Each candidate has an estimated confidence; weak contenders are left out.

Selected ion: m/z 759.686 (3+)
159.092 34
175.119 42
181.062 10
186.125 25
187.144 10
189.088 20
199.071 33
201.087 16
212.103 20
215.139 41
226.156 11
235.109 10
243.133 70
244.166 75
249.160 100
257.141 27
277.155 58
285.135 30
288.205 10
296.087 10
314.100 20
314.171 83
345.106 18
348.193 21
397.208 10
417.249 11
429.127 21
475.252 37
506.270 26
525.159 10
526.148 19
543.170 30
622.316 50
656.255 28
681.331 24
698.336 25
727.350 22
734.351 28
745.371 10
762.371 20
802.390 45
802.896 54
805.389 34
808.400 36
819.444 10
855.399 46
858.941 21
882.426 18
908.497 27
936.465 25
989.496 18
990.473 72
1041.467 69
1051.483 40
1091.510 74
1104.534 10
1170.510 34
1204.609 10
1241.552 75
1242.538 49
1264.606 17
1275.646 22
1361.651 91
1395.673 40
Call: ESDDNLGGKPNVDQWFSGSPK (99%)
Monoisotopic mass: 2276.0346 Da
Backbone bonds with an ion: 11 of 20
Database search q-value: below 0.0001
Protein match: YjbH domain-containing protein (Pden_4134, A1B9K4)
Neutral mass: 2276.036 Da
Order taken from the database: E1-N5, N11-V12, S17-S19, P20-K21
Peak assignments: 159.092 imm. W | 189.088 a2 | 199.071 b2-H2O | 226.156 y2-H2O | 244.166 y2 | 314.100 b3-H2O | 314.171 y3-NH3 | 345.106 internal DDN | 429.127 b4-H2O | 475.252 y5 | 543.170 b5-H2O | 622.316 y6 | 656.255 b6-H2O | 681.331 y12^2 | 745.371 y13^2 | 802.390 y15^2 | 802.896 y15^2 isotope | 808.400 y7 | 858.941 y16^2 | 936.465 y8 | 1051.483 y9 | 1264.606 y11 | 1361.651 y12

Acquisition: The material is from Paracoccus denitrificans PD1222. Experimental condition: strain: PD1222; material: cells; time: mid-exponential phase; extract: SDS lysate, tryptic peptides (SP3). Digestion was done with trypsin. Instrument of acquisition: Q Exactive.